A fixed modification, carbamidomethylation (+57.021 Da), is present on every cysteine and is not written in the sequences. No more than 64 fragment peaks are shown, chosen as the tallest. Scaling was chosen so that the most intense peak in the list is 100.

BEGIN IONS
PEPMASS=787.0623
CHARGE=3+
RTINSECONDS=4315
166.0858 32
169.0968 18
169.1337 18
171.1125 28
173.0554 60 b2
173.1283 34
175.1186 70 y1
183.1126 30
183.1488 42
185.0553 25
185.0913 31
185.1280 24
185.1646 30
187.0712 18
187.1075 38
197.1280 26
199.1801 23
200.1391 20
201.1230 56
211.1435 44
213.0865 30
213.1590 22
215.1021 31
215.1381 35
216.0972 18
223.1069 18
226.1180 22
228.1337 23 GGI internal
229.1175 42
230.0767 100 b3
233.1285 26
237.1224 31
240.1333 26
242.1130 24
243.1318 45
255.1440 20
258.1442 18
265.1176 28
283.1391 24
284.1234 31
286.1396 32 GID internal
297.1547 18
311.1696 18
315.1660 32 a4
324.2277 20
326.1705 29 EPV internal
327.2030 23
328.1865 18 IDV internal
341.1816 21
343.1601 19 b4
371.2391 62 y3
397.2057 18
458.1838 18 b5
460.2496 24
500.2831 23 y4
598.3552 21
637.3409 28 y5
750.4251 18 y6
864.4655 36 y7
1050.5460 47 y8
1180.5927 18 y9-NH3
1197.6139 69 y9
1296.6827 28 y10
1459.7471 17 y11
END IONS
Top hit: DGGIDVIETYVFWNLHEPVR
Confidence: tentative
Also possible: DGGLDVIETYVFWNLHEPVR (tentative)
I/L variants: identical fragment masses.
Measured neutral mass: 2358.165 Da

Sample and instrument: The protease used was trypsin. Tandem mass spectra were obtained by HCD.